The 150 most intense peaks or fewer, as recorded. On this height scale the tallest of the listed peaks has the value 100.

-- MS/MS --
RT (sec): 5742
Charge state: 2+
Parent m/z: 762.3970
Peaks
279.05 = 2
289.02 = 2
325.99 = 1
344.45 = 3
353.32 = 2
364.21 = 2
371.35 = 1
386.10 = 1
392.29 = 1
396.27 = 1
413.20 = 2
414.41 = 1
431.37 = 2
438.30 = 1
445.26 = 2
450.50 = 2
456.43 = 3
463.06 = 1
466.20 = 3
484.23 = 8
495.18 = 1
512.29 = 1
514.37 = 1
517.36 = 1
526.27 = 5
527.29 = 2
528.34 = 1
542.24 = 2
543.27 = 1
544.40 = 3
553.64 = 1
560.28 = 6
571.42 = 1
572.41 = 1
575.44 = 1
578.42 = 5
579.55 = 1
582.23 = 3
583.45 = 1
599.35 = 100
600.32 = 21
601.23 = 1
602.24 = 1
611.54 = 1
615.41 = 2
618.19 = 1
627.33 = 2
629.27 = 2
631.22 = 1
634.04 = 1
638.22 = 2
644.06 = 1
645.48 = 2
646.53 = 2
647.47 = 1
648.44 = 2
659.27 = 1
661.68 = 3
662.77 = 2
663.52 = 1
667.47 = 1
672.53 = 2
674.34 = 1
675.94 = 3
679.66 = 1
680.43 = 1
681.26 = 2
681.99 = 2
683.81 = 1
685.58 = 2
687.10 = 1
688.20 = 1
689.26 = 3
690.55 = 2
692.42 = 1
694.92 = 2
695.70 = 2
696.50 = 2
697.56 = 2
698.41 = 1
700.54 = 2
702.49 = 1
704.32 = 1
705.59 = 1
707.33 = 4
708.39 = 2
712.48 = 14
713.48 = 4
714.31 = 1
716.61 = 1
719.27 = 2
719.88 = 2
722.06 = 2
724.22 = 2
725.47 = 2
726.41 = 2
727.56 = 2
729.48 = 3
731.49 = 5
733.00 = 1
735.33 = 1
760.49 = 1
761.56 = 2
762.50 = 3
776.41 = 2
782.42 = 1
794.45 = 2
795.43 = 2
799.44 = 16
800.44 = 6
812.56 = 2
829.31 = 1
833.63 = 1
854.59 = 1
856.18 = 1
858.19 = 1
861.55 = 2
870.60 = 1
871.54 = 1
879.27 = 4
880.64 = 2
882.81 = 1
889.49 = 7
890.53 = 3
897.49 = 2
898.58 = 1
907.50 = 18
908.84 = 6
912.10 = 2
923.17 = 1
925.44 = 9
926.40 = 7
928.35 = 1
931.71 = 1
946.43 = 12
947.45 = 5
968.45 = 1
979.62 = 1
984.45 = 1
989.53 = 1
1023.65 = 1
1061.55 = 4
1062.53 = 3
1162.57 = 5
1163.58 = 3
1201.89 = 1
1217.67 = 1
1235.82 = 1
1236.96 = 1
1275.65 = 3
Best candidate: FTLTDFSIPNVNR
Confidence: confident, 99%
Not ruled out: none
Formula: C69H106N18O21; Precursor mass error: +1.0 ppm; Matched intensity: 53%; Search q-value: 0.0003; Neutral mass: 1522.779 Da; Residues the ladder does not order: F1-T2, P9-V11, N12-R13
Identified fragments:
m/z 289.02: y2
m/z 484.23: y4-H2O
m/z 560.28: b5-H2O
m/z 578.42: b5
m/z 579.55: b5 isotope
m/z 599.35: y5
m/z 600.32: y5 isotope
m/z 707.33: b6-H2O
m/z 708.39: b6-H2O isotope
m/z 712.48: y6
m/z 713.48: y6 isotope
m/z 725.47: b6
m/z 799.44: y7
m/z 800.44: y7 isotope
m/z 897.49: a8
m/z 907.50: b8-H2O
m/z 925.44: b8
m/z 946.43: y8
m/z 947.45: y8 isotope
m/z 1061.55: y9
m/z 1062.53: y9 isotope
m/z 1162.57: y10
m/z 1163.58: y10 isotope
m/z 1275.65: y11

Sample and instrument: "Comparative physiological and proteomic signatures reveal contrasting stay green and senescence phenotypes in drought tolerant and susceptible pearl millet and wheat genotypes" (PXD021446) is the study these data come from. Species listed for the study: Triticum aestivum and [Pennisetum] glaucum subsp. monodii. Experimental condition: extract: total protein, SDS-PAGE pre-fractionated, in-gel tryptic digest. Digestion enzyme: trypsin. Instrument: LTQ Orbitrap Elite (fragmentation by CID). Fragment tolerance: 0.5 m/z.